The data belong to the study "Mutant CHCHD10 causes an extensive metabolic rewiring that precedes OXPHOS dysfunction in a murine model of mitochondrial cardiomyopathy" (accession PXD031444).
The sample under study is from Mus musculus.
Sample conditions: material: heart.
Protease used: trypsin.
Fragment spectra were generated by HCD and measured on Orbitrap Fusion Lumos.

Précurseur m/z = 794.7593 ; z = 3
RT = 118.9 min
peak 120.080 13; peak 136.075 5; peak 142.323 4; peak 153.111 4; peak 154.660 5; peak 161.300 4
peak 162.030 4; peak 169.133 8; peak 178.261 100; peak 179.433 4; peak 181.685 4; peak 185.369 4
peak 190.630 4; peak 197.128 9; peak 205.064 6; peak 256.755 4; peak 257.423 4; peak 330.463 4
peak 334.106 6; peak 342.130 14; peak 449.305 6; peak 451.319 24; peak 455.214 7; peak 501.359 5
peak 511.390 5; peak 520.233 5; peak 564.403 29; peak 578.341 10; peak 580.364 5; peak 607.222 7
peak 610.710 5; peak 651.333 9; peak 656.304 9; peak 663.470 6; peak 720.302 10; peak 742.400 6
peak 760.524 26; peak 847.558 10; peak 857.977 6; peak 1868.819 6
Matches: {"M(+15.99)GESWIPEDLLTFSPVLK(+304.21)": "firm"}
Calculated monoisotopic mass: 2381.2513 Da; Error: +2.0 ppm; Bonds covered: 9 of 17; Protein match: Heme A synthase COX15 (Cox15, Q8BJ03); Protein's organism: Mus musculus
Assignments: 120.08 F immonium, 205.06 b2, 334.11 b3, 342.13 int(PED), 451.32 y1, 455.21 int(IPED), 564.40 y2, 607.22 b5, 656.30 b6-64, 663.47 y3, 720.30 b6, 760.52 y4, 847.56 y5